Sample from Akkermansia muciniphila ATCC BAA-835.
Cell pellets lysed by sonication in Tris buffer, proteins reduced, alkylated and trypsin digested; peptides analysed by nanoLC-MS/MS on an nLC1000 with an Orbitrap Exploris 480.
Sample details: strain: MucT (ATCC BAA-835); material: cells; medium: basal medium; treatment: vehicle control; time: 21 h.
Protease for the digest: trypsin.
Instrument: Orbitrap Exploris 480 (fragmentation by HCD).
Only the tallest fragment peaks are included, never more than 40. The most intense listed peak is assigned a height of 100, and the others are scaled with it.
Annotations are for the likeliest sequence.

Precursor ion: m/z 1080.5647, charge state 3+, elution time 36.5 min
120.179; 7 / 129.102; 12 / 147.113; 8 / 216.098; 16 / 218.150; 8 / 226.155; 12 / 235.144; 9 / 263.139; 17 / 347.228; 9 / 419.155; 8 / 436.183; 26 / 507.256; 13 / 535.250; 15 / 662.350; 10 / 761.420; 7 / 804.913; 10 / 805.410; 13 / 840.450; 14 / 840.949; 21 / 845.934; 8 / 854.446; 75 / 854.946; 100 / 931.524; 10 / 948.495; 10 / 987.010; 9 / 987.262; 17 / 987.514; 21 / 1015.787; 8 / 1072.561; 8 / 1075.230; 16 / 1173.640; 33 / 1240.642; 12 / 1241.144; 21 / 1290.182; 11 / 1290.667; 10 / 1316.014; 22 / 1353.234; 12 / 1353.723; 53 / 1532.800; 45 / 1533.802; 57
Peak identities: 854.946 [b15++ M+1], 854.446 [b15++], 1533.802 [y13 M+1], 1532.800 [y13], 1173.640 [y10], 436.183 [b4], 1241.144 [y21++ M+1], 216.098 [b2], 535.250 [b5], 507.256 [a5], 805.410 [b14++ M+1], 129.102 [y1-H2O], 1240.642 [y21++], 804.913 [b14++], 662.350 [y5], 931.524 [y8], 347.228 [y3], 845.934 [b15-NH3++], 147.113 [y1], 419.155 [b4-NH3], 761.420 [y6]
Proposed sequence: TNYGVPKPDKNKEHVPFDEIGIVWESIK
Match confidence: highly likely, 90%
Calculated monoisotopic mass: 3238.6663 Da
Precursor mass error: +1.9 ppm
Share of listed intensity explained: 64%
Source protein: PA14 domain-containing protein (Amuc_1246, B2URI6)
Protein positions: 388-415
Protein's organism: Akkermansia muciniphila
Neutral mass: 3238.672 Da
Order taken from the database: T1-N2, Y3-G4, P6-K7, P8-H14, P16-D18, E19-I20, G21-I22, W24-E25, S26-I27